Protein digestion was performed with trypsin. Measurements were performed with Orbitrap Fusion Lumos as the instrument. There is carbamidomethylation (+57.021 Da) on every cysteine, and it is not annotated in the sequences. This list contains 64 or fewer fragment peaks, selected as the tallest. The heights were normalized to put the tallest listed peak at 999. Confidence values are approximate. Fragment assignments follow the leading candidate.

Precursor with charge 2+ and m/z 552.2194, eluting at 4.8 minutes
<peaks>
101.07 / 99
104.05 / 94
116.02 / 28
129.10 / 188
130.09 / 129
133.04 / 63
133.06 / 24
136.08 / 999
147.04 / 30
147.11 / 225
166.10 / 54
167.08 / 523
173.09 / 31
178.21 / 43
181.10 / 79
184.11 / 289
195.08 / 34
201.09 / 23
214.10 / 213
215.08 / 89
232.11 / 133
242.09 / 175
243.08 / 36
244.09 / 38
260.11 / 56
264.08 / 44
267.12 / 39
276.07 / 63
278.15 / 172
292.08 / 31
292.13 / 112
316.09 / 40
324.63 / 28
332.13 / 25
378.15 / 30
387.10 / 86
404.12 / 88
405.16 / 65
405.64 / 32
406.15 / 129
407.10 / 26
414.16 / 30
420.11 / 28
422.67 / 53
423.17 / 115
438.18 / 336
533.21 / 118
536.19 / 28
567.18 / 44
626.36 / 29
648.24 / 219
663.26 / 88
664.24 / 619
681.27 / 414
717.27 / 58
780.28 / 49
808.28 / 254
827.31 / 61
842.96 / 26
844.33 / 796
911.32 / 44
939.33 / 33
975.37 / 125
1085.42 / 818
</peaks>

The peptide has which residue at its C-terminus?
K = lysine.

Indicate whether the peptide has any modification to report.
Negative.

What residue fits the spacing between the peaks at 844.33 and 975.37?
The residue mass of methionine (M) is 131.04, which matches the gap of 131.04.

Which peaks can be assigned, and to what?
y1: 147.11
y2: 278.15
y3: 438.18
y5: 681.27
y6: 844.33
y6^2: 422.67
y7: 975.37
b2: 260.11
b3: 423.17
y1-18: 129.10
y1-17: 130.09
y4-17: 536.19
y5-18: 663.26
y5-17: 664.24
y5-18^2: 332.13
y6-17: 827.31
y6-17^2: 414.16
b2-18: 242.09
b2-17: 243.08
b3-18: 405.16
b4-18: 533.21
b5-18: 648.24
b6-18: 808.28
a1: 101.07
a2: 232.11
int QD: 244.09
int CM-28: 264.08
int DC: 276.07
int CM: 292.08
int YQ: 292.13
int QDC: 404.12
imm M: 104.05
imm C(cam): 133.04
imm Y: 136.08

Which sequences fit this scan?
QMYQDCMK (confidence 99%)